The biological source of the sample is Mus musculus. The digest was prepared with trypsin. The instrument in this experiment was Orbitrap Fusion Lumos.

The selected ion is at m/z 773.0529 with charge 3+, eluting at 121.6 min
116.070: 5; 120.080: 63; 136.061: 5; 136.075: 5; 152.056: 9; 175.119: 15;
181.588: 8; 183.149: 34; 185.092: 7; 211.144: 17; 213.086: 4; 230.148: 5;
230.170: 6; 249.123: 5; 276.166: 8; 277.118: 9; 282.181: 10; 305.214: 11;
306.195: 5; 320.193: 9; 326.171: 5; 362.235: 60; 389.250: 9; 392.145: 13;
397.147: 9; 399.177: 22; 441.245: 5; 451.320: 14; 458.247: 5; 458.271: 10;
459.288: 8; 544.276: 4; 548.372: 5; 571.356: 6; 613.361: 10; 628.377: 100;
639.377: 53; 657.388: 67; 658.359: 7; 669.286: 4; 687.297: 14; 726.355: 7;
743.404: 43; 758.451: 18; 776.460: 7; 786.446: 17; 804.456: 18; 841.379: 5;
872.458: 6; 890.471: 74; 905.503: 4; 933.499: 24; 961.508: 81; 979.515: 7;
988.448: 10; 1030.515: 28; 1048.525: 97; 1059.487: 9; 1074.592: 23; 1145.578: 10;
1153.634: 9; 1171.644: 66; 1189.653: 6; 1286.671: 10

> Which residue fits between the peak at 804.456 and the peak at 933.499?
Gap: 129.043 | Match: glutamate (E) | Residue mass: 129.043

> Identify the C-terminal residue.
R (arginine).

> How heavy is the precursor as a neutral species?
M = (m/z − 1.00728) × 3 = 2316.137 Da.

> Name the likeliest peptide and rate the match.
(+304.21)-GPPTFEDPLAFDGLS(+79.97)LTR (98%)

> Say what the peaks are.
120.08,F immonium
175.12,y1
183.15,PL-CO internal
185.09,DP-CO internal
211.14,PL internal
213.09,DP internal
249.12,TF internal
276.17,y2
277.12,FE internal
282.18,PLA internal
305.21,tag ion
326.17,DPL internal
362.24,b1
389.25,y3
392.15,FED internal
458.27,y4-H3PO4
459.29,b2
544.28,PLAFD internal
571.36,y5-H3PO4
628.38,y6-H3PO4
639.38,b4-H2O
657.39,b4
687.30,PPTFED internal
726.36,y6
743.40,y7-H3PO4
776.46,a5
786.45,b5-H2O
804.46,b5
841.38,y7
890.47,y8-H3PO4
905.50,a6
933.50,b6
961.51,y9-H3PO4
988.45,y8
1030.52,b7-H2O
1048.53,b7
1059.49,y9
1074.59,y10-H3PO4
1145.58,b8
1171.64,y11-H3PO4
1286.67,y12-H3PO4

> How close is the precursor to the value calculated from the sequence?
The m/z should be 773.0527 in theory, so the error is +0.2 ppm.

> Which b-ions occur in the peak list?
b1, b2, b4, b5, b6, b7 and b8.

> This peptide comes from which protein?
Ecotropic viral integration site 5 like (Evi5l, H3BKQ3), residues 719 to 736.